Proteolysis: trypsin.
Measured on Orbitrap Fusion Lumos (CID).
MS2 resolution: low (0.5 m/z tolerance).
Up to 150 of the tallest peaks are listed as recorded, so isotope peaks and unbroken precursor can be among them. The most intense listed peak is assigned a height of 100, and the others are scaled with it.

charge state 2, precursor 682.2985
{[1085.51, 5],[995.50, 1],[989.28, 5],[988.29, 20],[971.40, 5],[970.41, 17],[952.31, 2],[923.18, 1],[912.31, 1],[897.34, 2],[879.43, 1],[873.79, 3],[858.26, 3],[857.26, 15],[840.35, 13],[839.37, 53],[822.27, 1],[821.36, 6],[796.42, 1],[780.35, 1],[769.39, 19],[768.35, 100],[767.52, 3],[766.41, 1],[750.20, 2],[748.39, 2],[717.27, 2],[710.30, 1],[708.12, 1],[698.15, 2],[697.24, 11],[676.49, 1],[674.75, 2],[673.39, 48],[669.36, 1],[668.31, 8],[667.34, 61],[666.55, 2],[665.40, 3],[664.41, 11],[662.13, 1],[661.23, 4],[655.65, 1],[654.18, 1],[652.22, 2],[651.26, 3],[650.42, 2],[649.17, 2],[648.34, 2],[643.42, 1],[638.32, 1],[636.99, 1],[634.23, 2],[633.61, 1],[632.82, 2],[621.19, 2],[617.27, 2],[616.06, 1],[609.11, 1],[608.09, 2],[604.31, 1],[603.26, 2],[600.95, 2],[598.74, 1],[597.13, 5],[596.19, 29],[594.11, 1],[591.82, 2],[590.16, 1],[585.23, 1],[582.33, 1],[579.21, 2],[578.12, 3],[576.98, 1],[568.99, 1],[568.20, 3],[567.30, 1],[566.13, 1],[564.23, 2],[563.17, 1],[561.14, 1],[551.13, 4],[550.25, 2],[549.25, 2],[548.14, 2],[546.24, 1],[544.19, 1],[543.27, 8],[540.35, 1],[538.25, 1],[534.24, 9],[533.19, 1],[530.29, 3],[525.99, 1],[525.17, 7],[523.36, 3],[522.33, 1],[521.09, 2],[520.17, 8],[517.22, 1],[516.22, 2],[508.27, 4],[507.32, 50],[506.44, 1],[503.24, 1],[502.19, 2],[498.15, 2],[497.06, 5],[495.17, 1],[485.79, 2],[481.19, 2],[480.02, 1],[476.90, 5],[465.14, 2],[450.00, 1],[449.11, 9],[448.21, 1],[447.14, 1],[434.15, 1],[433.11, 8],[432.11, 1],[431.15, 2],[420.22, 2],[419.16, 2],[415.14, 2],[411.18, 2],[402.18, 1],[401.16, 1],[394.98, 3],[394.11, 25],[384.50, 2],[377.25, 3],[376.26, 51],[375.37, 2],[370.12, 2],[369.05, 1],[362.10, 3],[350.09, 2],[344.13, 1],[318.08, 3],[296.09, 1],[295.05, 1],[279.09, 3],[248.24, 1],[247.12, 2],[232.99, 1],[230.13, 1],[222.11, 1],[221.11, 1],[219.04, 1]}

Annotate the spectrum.
y4 = 768.35, y3 = 667.34, y5 = 839.37, y1 = 376.26, y2 = 507.32, p-H2O++ = 673.39, b5 = 596.19, b3 = 394.11, b8 = 988.29, y4 M+1 = 769.39, y6 = 970.41, b7 = 857.26, y5 M+1 = 840.35, b6 = 697.24, y7-H2O++ = 534.24, y7++ = 543.27, y3 M+1 = 668.31, b4 = 525.17, y5-H2O = 821.36, b8 M+1 = 989.28, y6 M+1 = 971.40, b5 M+1 = 597.13, y7 = 1085.51, y2 M+1 = 508.27, y1 M+1 = 377.25, b5-H2O = 578.12, b2 = 279.09, b3 M+1 = 394.98, b7 M+1 = 858.26, a5 = 568.20, y5++ = 420.22, b6 M+1 = 698.15, b4 M+1 = 525.99, y5-H2O M+1 = 822.27

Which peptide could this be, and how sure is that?
YDDMATC[Carbamidomethyl]MK[TMT6plex] [0.99]

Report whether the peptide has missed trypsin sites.
No missed cleavages.

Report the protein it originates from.
14-3-3 protein theta (YWHAQ, P27348), residues 19 to 27.

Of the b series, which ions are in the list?
b2, b3, b4, b5, b6, b7 and b8.